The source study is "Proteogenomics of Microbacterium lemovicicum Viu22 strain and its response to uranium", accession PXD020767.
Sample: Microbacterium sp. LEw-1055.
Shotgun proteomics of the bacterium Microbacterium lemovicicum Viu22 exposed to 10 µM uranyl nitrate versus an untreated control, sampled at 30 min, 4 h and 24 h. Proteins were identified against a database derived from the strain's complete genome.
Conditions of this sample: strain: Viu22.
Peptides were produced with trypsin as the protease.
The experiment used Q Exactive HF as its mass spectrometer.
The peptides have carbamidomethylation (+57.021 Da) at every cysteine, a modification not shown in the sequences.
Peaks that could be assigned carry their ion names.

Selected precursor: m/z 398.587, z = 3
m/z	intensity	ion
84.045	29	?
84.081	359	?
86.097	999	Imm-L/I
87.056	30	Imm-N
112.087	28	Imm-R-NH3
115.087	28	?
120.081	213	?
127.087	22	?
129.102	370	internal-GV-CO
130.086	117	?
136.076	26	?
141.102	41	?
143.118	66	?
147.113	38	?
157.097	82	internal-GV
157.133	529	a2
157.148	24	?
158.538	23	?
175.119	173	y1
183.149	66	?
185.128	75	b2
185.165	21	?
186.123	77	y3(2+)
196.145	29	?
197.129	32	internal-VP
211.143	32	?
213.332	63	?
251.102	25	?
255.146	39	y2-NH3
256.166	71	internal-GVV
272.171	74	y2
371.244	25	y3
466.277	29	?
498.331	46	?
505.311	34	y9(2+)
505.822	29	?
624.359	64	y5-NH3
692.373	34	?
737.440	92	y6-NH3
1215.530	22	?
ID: ALGVVLNRVPR (0.90)
Modified residues: none; Elemental formula: C53H96N18O13; Theoretical neutral mass: 1192.7404 Da; Share of listed intensity explained: 67%; Precursor neutral mass: 1192.739 Da